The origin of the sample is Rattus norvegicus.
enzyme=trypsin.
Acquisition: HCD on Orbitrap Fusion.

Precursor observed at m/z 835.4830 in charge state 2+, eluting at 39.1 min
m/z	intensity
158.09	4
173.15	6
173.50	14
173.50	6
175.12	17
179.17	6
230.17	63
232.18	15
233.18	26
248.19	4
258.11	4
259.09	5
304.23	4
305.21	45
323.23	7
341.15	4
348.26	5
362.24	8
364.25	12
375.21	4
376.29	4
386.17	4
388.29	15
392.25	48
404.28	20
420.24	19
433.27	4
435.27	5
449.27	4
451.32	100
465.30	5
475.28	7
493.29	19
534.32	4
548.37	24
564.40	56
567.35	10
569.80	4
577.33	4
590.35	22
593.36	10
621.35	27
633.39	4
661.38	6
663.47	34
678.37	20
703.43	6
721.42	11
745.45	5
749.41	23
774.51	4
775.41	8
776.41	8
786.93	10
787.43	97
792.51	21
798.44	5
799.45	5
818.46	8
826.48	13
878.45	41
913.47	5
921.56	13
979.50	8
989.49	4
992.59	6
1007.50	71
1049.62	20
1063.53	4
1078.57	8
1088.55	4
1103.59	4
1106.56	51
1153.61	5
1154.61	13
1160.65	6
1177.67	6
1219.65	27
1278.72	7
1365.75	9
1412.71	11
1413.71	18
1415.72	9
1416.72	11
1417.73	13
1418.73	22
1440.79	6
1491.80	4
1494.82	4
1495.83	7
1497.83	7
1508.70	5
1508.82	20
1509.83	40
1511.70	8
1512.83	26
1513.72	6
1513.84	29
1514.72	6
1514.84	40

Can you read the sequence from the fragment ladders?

The precursor at m/z 835.4830 with charge 2+ has a neutral mass of 1668.951 Da.

y series from the C-terminal end, starting value H2O + H+ (19.018):
y1 451.32: +432.30 = K(+304.21)
y2 564.40: +113.08 = L/I
y3 663.47: +99.07 = V
y4 792.51: +129.04 = E
y5 921.56: +129.05 = E
y6 992.59: +71.03 = A
y7 1049.62: +57.03 = G
y8 1177.67: +128.05 = Q
y9 1278.72: +101.05 = T
From the end of the y ladder to the whole peptide (MH+): 391.24 = S with the terminal +304.21

The b series goes from the N-terminus, and its starting value is a proton (1.007):
b1 392.25: +391.24 = S with the terminal +304.21
b2 493.29: +101.04 = T
b3 621.35: +128.06 = Q
b4 678.37: +57.02 = G
b5 749.41: +71.04 = A
b6 878.45: +129.04 = E
b7 1007.50: +129.05 = E
b8 1106.56: +99.06 = V
b9 1219.65: +113.09 = L/I
Remaining mass between the last b ion and MH+ - H2O: 432.30 = K(+304.21)

The peptide [TMTpro]-STQGAEEVLK[TMTpro] is the match, with a theoretical mass of 1668.954 Da. The ladders do not distinguish L from I.

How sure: confident
Peak identities: 451.32 is y1, 564.40 is y2, 663.47 is y3, 792.51 is y4, 921.56 is y5, 992.59 is y6, 1049.62 is y7, 1177.67 is y8, 1278.72 is y9, 392.25 is b1, 493.29 is b2, 621.35 is b3, 678.37 is b4, 749.41 is b5, 878.45 is b6, 1007.50 is b7, 1106.56 is b8, 1219.65 is b9, 774.51 is y4-18, 1160.65 is y8-17, 475.28 is b2-18, 989.49 is b7-18, 1088.55 is b8-18, 364.25 is a1, 465.30 is a2, 593.36 is a3, 721.42 is a5, 979.50 is a7, 1078.57 is a8, 826.48 is prec-18(2+), 258.11 is int. GAE, 259.09 is int. EE, 386.17 is int. QGAE, 305.21 is tag ion